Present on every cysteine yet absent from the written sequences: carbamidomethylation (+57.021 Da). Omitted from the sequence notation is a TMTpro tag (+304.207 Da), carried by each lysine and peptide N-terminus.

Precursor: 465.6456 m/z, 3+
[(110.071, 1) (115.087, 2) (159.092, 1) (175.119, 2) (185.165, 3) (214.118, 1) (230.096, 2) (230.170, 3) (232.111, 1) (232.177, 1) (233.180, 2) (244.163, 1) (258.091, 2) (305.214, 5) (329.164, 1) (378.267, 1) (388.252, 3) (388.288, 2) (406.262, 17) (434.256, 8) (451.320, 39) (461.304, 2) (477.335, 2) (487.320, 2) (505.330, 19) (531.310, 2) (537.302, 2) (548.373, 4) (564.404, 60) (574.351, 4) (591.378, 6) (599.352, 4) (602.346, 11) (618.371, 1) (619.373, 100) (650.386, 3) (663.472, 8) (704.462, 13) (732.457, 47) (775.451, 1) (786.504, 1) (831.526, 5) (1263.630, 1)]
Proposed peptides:
  TVNLVLK 0.99
Backbone bonds with an ion: 6 of 6
Source protein: Dystonin (Dst, A0A8I5ZQD4)
Residues: 1350-1356
Measured neutral mass: 1393.915 Da
Order not fixed by the main ion series: none
Ions assigned:
mz,ion
451.32,y1
564.40,y2
663.47,y3
406.26,b1
505.33,b2
619.37,b3
732.46,b4
831.53,b5
487.32,b2-18
602.35,b3-17
378.27,a1
477.34,a2
591.38,a3
704.46,a4
214.12,int(VN)
305.21,whole tag

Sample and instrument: Sample from Rattus norvegicus. Conditions of this sample: material: hippocampus; time: aged (70 weeks old at start); tmt mix: ethanol gavage and water gavage rats; fraction: 18. The proteins had been digested by trypsin. The data come from Q Exactive HF.